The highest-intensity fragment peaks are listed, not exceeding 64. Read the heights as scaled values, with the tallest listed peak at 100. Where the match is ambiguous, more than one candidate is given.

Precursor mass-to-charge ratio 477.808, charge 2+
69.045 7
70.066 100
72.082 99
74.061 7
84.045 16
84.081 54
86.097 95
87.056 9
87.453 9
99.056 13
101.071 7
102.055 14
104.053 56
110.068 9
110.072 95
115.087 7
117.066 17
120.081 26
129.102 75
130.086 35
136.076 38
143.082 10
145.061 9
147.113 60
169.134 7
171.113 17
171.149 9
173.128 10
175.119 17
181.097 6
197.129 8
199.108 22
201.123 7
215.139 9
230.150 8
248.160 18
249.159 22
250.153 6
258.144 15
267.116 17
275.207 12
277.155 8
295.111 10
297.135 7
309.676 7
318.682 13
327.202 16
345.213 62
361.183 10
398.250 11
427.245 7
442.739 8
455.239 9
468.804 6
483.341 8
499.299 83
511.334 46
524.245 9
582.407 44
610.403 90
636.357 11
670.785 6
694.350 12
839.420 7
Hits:
1) RGLAIVPTK (99%)
Modified residues: none | Chemical formula: C43H79N13O11 | Calculated monoisotopic mass: 953.6022 Da | Backbone bonds with an ion: 5 of 8 | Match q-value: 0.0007 | Measured neutral mass: 953.601 Da | Residues the ladder does not order: R1-A4
Fragment matches: imm P 70.066, imm V 72.082, imm L/I 86.097, b(6) 610.403, y(1)-H2O 129.102, y(3) 345.213, y(1) 147.113, imm K-NH3 84.081, b(5) 511.334, a(6) 582.407, y(1)-NH3 130.086, int. PT 199.108, y(2) 248.160, int. GL 171.113, y(3)-H2O 327.202, b(4) 398.250, int. VP 197.129, y(2)-H2O 230.150, a(5) 483.341, imm T 74.061, int. VP-CO 169.134, int. PT-H2O 181.097, p-H2O++ 468.804

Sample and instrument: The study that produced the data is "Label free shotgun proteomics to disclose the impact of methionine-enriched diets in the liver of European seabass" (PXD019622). Organism(s): Dicentrarchus labrax. Recorded for this sample: material: liver; time: 85 days of feeding. For digestion, trypsin was used. Run on Q Exactive.